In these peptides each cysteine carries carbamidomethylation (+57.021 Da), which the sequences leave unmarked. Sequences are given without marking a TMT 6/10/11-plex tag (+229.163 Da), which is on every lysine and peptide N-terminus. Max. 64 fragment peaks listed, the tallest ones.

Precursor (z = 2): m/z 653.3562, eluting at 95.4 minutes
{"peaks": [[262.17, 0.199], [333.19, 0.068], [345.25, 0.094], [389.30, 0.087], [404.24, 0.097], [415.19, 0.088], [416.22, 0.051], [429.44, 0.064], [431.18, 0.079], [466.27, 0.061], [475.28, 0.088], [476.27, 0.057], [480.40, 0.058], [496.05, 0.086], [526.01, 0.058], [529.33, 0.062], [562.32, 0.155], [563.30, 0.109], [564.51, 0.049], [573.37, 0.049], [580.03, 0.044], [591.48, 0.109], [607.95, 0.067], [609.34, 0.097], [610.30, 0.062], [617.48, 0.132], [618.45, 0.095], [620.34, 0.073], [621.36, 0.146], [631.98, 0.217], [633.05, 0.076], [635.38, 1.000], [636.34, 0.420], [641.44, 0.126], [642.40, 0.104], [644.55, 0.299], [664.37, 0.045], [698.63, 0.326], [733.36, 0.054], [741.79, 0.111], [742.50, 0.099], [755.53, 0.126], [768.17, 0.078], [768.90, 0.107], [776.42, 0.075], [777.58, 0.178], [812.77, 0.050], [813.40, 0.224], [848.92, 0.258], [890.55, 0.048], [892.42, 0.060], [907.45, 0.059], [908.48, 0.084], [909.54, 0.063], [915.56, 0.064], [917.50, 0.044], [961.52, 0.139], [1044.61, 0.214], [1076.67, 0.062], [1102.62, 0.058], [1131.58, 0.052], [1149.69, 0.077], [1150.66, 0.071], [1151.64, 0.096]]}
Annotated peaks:
y2	262.17
y5	664.37
y6++	389.30
y7	890.55
y8	961.52
b1	345.25
b2	416.22
b3	529.33
b5	755.53
b6	915.56
b7	1044.61
b8	1131.58
precursor-H2O++	644.55
Match: DALLLCESR
Estimated probability: 0.99
Not ruled out: none
Modifications: only the fixed ones; Calculated monoisotopic mass: 1304.6961 Da; Precursor mass error: +1.3 ppm; Matched intensity: 19%; From protein: C-type mannose receptor 2 (Mrc2, Q64449); Location: 1147-1155; Order not fixed by the main ion series: none

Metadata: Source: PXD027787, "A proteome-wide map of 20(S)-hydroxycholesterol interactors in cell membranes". Sample origin: Mus musculus. Recorded for this sample: strain: NIH3T3; material: cell lysate; extract: biotinylated 20(S)-hydroxycholesterol probe pulldown; method: TMT6plex labelling, real-time search. For digestion, trypsin was used. Fragment ions were generated by CID. Fragments were measured at unit resolution, so match them within 0.5 m/z.